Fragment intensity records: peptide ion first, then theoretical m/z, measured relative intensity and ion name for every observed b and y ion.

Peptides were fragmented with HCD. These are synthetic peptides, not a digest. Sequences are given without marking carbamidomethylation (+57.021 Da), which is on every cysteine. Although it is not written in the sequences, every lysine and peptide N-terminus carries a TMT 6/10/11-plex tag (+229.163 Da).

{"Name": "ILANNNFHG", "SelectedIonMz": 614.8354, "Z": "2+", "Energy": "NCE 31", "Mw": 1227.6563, "productMz": [213.098, 343.254, 360.167, 456.338, 474.210, 527.375, 577.319, 641.418, 755.461, 869.504, 1016.573], "abundance": [100.0, 36.0, 14.0, 23.0, 4.0, 22.0, 19.0, 21.0, 29.0, 78.0, 54.0], "assignment": ["y2", "b1", "y3", "b2", "y4", "b3", "b8++", "b4", "b5", "b6", "b7"]}

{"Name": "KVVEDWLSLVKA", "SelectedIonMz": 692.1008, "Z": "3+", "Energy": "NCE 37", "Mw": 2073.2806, "productMz": [294.218, 343.752, 393.286, 447.313, 457.807, 515.321, 546.381, 587.428, 608.361, 659.465, 664.903, 708.419, 746.497, 764.961, 785.565, 814.495, 859.581, 914.608, 1029.635, 1045.661, 1160.688, 1215.714, 1289.730, 1328.798], "abundance": [5.0, 6.0, 8.0, 20.0, 9.0, 100.0, 19.0, 3.0, 25.0, 9.0, 14.0, 13.0, 30.0, 2.0, 1.0, 2.0, 8.0, 2.0, 8.0, 5.0, 2.0, 2.0, 1.0, 1.0], "assignment": ["b1++", "b2++", "b3++", "y2", "b4++", "b5++", "y3", "b1", "b6++", "y4", "b7++", "b8++", "y5", "b9++", "b3", "b10++", "y6", "b4", "b5", "y7", "y8", "b6", "y9", "b7"]}

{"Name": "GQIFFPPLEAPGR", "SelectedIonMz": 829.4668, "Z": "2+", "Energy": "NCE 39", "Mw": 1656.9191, "productMz": [175.119, 232.140, 287.192, 329.193, 370.208, 400.230, 415.250, 418.735, 528.334, 642.357, 675.403, 739.410, 822.471, 836.462, 919.524, 983.531, 1129.661, 1130.599, 1243.683, 1258.703, 1329.740, 1371.742], "abundance": [21.0, 2.0, 30.0, 35.0, 1.0, 82.0, 98.0, 3.0, 65.0, 3.0, 100.0, 15.0, 79.0, 74.0, 4.0, 19.0, 2.0, 25.0, 10.0, 5.0, 2.0, 2.0], "assignment": ["y1", "y2", "b1", "y3", "y7++", "y4", "b2", "y8++", "b3", "y6", "b4", "y7", "b5", "y8", "b6", "y9", "b8", "y10", "y11", "b9", "b10", "y12"]}

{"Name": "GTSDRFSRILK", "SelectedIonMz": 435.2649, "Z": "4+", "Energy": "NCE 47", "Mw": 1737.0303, "productMz": [287.192, 373.703, 376.276, 379.539, 383.587, 388.239, 423.292, 450.940, 475.271, 489.360, 490.754, 496.826, 568.804, 590.298, 602.444, 980.500], "abundance": [39.5, 27.6, 100.0, 11.8, 5.3, 42.1, 13.2, 3.9, 15.8, 63.1, 11.8, 17.1, 3.9, 40.8, 15.8, 5.3], "assignment": ["b1", "b5++", "y1", "b8+++", "y7+++", "b2", "y5++", "y9+++", "b3", "y2", "b7++", "y6++", "b8++", "b4", "y3", "b7"]}

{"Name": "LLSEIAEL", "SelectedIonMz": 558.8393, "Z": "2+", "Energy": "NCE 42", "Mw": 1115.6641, "productMz": [132.102, 343.254, 456.338, 543.370, 672.413, 785.497, 856.534], "abundance": [17.0, 26.0, 16.0, 18.0, 100.0, 25.0, 7.0], "assignment": ["y1", "b1", "b2", "b3", "b4", "b5", "b6"]}

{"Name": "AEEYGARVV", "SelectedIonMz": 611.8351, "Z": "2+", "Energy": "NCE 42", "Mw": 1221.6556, "productMz": [118.086, 217.155, 301.207, 373.256, 430.250, 444.293, 501.314, 503.761, 553.296, 559.292, 664.378, 722.356, 779.377, 793.420, 850.414, 922.463], "abundance": [8.0, 18.0, 40.0, 10.0, 50.0, 6.0, 14.0, 56.0, 6.0, 100.0, 41.0, 30.0, 63.0, 22.0, 28.0, 15.0], "assignment": ["y1", "y2", "b1", "y3", "b2", "y4", "y5", "b7++", "b8++", "b3", "y6", "b4", "b5", "y7", "b6", "y8"]}

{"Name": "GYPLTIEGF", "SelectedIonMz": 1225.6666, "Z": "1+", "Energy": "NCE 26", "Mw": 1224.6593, "productMz": [287.192, 450.255, 547.308, 660.392, 761.440, 776.419, 874.524, 939.482, 1003.566, 1060.588], "abundance": [4.0, 67.0, 7.0, 42.0, 73.0, 44.0, 76.0, 14.0, 100.0, 30.0], "assignment": ["b1", "b2", "b3", "b4", "b5", "y7", "b6", "y8", "b7", "b8"]}

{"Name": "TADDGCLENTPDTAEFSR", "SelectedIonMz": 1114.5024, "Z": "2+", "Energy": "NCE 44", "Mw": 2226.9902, "productMz": [175.119, 262.151, 331.218, 402.255, 409.219, 517.282, 538.262, 609.299, 632.309, 689.330, 690.326, 710.347, 825.374, 849.361, 922.427, 962.445, 1023.474, 1091.488, 1137.517, 1205.531, 1596.696], "abundance": [69.0, 14.0, 51.0, 24.0, 48.0, 68.0, 11.0, 16.0, 74.0, 25.0, 4.0, 100.0, 4.0, 60.0, 29.0, 17.0, 5.0, 25.0, 13.0, 11.0, 5.0], "assignment": ["y1", "y2", "b1", "b2", "y3", "b3", "y4", "y5", "b4", "b5", "y12++", "y6", "y7", "b6", "y8", "b7", "y9", "b8", "y10", "b9", "y14"]}

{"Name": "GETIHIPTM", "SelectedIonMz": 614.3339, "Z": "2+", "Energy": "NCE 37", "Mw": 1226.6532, "productMz": [150.058, 251.106, 348.159, 384.216, 416.234, 440.758, 461.243, 489.285, 517.282, 630.366, 767.425, 880.509], "abundance": [2.0, 17.0, 28.0, 25.0, 5.0, 1.0, 1.0, 3.0, 27.0, 100.0, 70.0, 10.0], "assignment": ["y1", "y2", "y3", "b5++", "b2", "b6++", "y4", "b7++", "b3", "b4", "b5", "b6"]}

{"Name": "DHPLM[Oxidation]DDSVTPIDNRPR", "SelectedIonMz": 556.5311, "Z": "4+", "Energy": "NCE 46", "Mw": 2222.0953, "productMz": [175.119, 241.632, 271.662, 272.172, 290.158, 329.175, 345.197, 346.700, 420.218, 428.273, 434.243, 477.731, 482.256, 484.767, 534.301, 542.316, 577.817, 579.309, 635.331, 657.343, 692.393, 770.427, 867.480, 968.527], "abundance": [18.0, 8.0, 34.0, 21.0, 5.0, 3.0, 78.0, 4.0, 2.0, 1.0, 16.0, 1.0, 100.0, 4.0, 2.0, 14.0, 5.0, 5.0, 2.0, 4.0, 4.0, 2.0, 8.0, 2.0], "assignment": ["y1", "b2++", "y4++", "y2", "b3++", "y5++", "b1", "b4++", "b5++", "y3", "y7++", "b6++", "b2", "y8++", "y9++", "y4", "y10++", "b3", "y11++", "y5", "b4", "y6", "y7", "y8"]}